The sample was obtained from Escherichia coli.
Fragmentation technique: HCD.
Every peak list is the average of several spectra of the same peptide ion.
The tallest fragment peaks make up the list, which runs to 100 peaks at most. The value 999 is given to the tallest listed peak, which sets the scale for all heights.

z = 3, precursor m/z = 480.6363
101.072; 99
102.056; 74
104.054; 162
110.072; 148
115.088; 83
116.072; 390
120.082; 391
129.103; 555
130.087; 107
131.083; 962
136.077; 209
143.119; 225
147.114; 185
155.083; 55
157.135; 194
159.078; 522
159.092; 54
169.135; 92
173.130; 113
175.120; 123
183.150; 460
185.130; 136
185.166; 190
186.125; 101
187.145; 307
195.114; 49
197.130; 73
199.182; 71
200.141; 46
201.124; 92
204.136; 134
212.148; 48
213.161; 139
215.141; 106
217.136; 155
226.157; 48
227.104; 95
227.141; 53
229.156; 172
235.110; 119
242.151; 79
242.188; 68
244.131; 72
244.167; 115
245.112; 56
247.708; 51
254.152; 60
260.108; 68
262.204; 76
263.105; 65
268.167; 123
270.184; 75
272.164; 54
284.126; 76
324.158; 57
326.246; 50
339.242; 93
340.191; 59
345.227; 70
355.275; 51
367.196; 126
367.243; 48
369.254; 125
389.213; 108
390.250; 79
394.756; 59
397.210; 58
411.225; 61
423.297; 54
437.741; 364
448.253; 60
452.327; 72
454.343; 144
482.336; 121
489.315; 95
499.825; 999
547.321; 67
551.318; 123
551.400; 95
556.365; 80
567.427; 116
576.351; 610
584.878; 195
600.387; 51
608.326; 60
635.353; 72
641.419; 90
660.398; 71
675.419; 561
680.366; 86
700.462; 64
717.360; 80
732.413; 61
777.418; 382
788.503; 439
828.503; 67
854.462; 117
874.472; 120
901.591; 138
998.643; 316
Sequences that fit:
1. SALGLPLLVSVSRK, 0.99
Mods: none | Monoisotopic mass: 1438.8871 Da | Stretches of unproven order: S1-A2, S12-R13
Fragment annotation:
129.10 → y_1-H2O+
130.09 → y_1-NH3+
131.08 → a_2+
147.11 → y_1+
159.08 → b_2+
242.15 → int. ALG
244.17 → a_3+
254.15 → b_3-H2O+
268.17 → int. GLP
272.16 → b_3+
326.25 → int. LLV
390.25 → y_3+
394.76 → y_7++
423.30 → int. PLLV
489.32 → y_4+
499.83 → y_9++
556.37 → y_10++
576.35 → y_5+
584.88 → y_11++
641.42 → y_12++
675.42 → y_6+
788.50 → y_7+
901.59 → y_8+
998.64 → y_9+